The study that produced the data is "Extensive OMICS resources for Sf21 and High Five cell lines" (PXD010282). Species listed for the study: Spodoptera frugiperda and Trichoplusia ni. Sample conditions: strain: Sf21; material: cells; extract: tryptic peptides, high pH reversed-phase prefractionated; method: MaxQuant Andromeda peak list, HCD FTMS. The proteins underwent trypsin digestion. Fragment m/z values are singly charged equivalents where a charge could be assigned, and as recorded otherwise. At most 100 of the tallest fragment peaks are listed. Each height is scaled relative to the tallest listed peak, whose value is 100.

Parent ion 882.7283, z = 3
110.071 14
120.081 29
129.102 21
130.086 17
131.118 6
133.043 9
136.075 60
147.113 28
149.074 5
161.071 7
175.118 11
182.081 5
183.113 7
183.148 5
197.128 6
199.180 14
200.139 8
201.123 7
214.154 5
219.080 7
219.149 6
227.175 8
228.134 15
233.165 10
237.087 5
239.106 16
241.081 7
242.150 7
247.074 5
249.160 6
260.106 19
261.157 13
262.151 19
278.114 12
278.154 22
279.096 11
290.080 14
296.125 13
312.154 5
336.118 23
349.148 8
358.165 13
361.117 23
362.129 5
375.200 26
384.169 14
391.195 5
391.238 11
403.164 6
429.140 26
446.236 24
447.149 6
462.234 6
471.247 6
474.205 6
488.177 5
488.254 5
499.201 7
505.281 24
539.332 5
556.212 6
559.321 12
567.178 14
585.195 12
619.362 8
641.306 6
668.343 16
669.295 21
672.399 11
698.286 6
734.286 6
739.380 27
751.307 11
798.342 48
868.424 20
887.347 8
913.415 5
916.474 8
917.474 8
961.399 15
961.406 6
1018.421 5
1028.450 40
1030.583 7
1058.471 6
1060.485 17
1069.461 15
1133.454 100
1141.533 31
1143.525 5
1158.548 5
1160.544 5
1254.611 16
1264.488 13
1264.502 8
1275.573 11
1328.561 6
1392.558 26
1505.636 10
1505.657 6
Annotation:
147.113: y1+
278.154: y2+
391.238: y3+
505.281: y4+
668.343: y5+
739.380: y6+
868.424: y7+
1028.450: y8+
1141.533: y9+
1254.611: y10+
384.169: b3+
499.201: b4+
556.212: b5+
669.295: b6+
798.342: b7+
961.406: b8+
1018.421: b9+
1133.454: b10+
1264.502: b11+
1392.558: b12+
1505.636: b13+
129.102: y1-H2O+
130.086: y1-NH3+
488.254: y4-NH3+
183.113: b2-CH4SO+
1069.461: b10-CH4SO+
1328.561: b12-CH4SO+
641.306: a6+
199.180: internal LI-CO
200.139: internal NL-CO
214.154: internal QL-CO
219.080: internal DM-CO
227.175: internal LI
228.134: internal NL
242.150: internal QL
247.074: internal DM
260.106: internal MQ
278.114: internal YN
290.080: internal C(cam)E
336.118: internal YGD
349.148: internal AYN
361.117: internal C(cam)EA
391.195: internal YNL
403.164: internal IC(cam)E
462.234: internal AYNL
110.071: immonium H
133.043: immonium C(cam)
136.075: immonium Y
Top candidate: M(ox)VHN(deam)GIEYGDMQLIC(cam)EAYNLMK
How sure: fairly high, 95%
Chemical formula: C113H176N28O37S4 | Monoisotopic mass: 2645.1634 Da | Precursor mass error: -0.1 ppm | Cleavages seen: 19 of 21 | Neutral mass: 2645.163 Da | Residues the ladder does not order: M1-H3